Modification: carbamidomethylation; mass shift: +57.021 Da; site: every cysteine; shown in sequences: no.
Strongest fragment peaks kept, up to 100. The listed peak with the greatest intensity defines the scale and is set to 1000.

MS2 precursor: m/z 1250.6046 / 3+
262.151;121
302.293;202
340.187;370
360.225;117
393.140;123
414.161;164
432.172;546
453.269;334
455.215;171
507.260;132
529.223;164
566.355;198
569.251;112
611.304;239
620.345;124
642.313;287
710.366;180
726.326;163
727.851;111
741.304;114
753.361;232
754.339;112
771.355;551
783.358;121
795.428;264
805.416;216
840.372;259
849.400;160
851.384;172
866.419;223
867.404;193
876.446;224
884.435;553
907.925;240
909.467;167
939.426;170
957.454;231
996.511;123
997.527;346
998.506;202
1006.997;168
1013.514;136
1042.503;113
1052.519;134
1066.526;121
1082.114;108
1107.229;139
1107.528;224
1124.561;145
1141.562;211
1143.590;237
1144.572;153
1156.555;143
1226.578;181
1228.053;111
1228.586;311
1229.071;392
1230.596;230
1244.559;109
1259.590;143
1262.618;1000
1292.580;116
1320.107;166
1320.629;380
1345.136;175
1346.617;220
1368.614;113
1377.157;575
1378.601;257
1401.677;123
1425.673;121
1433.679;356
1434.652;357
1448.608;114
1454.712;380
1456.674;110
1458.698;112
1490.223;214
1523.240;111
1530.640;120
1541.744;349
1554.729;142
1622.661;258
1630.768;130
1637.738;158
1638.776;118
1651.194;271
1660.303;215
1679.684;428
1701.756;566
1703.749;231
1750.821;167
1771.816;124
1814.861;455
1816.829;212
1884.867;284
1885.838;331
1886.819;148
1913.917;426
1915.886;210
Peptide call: TTNDPIELINDPDVEAVVICSPTDQHAGQIM[Oxidation]AAAK - 99%
Precursor error: -0.1 ppm | Protein: Inositol 2-dehydrogenase (Esi_0022_0162, D8LIK6) | Stretches of unproven order: T1-D4, P12-D13, V14-E15, P22-D24, G28-Q29, A32-K35
Fragment matches: y4 = 360.225, y5 = 507.260, y6 = 620.345, y8 = 805.416, y9 = 876.446, y10 = 1013.514, y11 = 1141.562, y14 = 1454.712, y14^2 = 727.851, y15 = 1541.744, y16 = 1701.756, y16^2 = 851.384, y17 = 1814.861, y17^2 = 907.925, y18 = 1913.917, y18^2 = 957.454, y19^2 = 1006.997, y20^2 = 1042.503, y22^2 = 1156.555, y24^2 = 1262.618, y25^2 = 1320.107, y26^2 = 1377.157, y27^2 = 1433.679, y28^2 = 1490.223, y29^2 = 1554.729, b4 = 432.172, b5 = 529.223, b6 = 642.313, b7 = 771.355, b8 = 884.435, b9 = 997.527, b11 = 1226.578, y10-NH3 = 996.511, y11-NH3 = 1124.561, y26-CH4SO^2 = 1345.136, y26-NH3^2 = 1368.614, y27-CH4SO^2 = 1401.677, b4-H2O = 414.161, b7-NH3 = 754.339, b8-H2O = 866.419, b8-NH3 = 867.404, int PIE = 340.187, int PIEL = 453.269, int DPIE = 455.215, int PIELI = 566.355, int PDVEAV = 611.304

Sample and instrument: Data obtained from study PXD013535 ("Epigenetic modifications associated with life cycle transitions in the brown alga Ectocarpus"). The sample originates from Ectocarpus siliculosus. Sample details: strain: Ec32; material: histones from isolated nuclei; extract: acid-extracted histones, SDS-PAGE gel band, protease digest. The protein sample was treated with trypsin for digestion. Peptides were fragmented with HCD and the spectra were recorded on Q Exactive HF-X.